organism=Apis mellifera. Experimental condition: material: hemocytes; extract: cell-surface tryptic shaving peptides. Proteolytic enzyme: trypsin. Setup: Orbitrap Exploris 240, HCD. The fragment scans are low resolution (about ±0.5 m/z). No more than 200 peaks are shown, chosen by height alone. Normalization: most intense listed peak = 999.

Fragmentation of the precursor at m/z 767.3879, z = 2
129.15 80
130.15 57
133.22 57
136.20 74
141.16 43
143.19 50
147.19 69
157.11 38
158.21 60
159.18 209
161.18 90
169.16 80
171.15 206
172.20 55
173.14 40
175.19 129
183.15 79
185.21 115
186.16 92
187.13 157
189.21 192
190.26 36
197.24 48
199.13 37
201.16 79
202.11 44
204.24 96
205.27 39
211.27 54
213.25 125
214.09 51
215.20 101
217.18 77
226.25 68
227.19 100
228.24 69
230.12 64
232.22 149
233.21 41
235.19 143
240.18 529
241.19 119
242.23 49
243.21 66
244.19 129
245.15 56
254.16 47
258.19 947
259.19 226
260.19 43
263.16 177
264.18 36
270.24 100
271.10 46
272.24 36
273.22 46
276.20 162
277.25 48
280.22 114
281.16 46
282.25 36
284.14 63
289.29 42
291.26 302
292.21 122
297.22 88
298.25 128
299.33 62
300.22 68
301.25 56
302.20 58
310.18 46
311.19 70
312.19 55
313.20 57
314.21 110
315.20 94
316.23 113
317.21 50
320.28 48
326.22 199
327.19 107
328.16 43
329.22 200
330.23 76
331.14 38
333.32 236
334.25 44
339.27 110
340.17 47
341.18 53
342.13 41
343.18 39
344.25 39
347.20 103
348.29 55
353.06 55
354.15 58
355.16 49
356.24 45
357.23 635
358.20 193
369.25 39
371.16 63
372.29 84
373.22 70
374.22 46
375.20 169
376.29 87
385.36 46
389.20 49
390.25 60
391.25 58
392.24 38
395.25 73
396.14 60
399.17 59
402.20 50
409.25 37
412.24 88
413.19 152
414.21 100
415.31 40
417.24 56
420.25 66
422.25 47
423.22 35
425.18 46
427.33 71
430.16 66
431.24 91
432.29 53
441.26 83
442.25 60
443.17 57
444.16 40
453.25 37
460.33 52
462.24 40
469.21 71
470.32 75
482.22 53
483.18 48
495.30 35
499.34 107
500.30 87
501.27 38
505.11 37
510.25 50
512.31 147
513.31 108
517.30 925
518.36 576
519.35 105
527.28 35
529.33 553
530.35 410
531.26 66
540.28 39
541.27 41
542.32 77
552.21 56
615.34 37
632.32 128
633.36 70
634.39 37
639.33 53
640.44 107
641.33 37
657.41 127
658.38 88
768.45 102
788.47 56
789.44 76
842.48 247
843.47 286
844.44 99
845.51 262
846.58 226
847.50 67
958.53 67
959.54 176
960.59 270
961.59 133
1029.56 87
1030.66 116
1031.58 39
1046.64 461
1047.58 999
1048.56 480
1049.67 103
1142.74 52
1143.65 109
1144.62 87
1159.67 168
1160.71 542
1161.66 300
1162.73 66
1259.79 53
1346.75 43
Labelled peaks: y1+ +R 175.19; y2+ +G 232.22; y3+ +T 333.32; y5+ +PV 529.33; y6+ +Q 657.41; y7+ +M 788.47; y8+ +G 845.51; y9+ +N 959.54; y10+ +S 1046.64; y11+ +I 1159.67; b2+ +ST 189.21; b3+ +S 276.20; b4+ +V 375.20; y2-NH3+ 215.20; y3-NH3+ 316.23; y5-NH3+ 512.31; y6-NH3+ 640.44; y10-NH3+ 1029.56; b2-H2O+ 171.15; b3-H2O+ 258.19; b4-H2O+ 357.23; b5-H2O+ 470.32; a2+ 161.18; a4+ 347.20; a5+ 460.33; b4-H2O+ isotope 358.20; y6-NH3+ isotope 641.33
Call: STSVISNGMQPVTGR (99%)
PTMs: none
Calculated monoisotopic mass: 1532.7617 Da
Matched intensity: 25%
Backbone bonds with an ion: 12 of 14
Species: Apis mellifera
Observed mass: 1532.761 Da
Order not fixed by the main ion series: S1-T2, P11-V12